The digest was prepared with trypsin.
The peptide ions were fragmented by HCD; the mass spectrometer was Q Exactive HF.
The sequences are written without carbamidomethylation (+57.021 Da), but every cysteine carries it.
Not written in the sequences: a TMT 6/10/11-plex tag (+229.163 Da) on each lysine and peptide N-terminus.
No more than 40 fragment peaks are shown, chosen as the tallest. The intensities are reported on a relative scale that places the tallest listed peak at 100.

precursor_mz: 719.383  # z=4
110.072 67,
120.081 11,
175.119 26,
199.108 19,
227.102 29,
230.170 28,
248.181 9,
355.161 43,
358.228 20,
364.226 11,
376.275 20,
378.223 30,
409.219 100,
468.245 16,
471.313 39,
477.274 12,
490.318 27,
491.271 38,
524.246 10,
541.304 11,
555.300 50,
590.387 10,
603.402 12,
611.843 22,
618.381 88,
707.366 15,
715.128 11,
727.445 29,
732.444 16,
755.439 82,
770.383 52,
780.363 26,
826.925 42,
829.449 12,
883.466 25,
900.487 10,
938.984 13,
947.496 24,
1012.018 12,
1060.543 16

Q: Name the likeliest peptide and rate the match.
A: QLFHPEQLITGKEDAANN(deam)YAR (98%)

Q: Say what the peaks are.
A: 110.072 = imm(H), 120.081 = imm(F), 175.119 = y1, 199.108 = internal PE-CO, 227.102 = internal PE, 230.170 = cleaved tag, 355.161 = internal PEQ, 358.228 = b1, 378.223 = b4²⁺, 409.219 = y3, 468.245 = internal PEQL, 471.313 = b2, 491.271 = b6²⁺, 524.246 = y4, 555.300 = b7²⁺, 590.387 = a3, 611.843 = b8²⁺, 618.381 = b3, 707.366 = y17³⁺, 715.128 = parent-NH3⁴⁺, 727.445 = a4, 755.439 = b4, 770.383 = y12²⁺, 780.363 = y7, 826.925 = y13²⁺, 883.466 = y14²⁺, 938.984 = y15-NH3²⁺, 947.496 = y15²⁺, 1012.018 = y16²⁺, 1060.543 = y17²⁺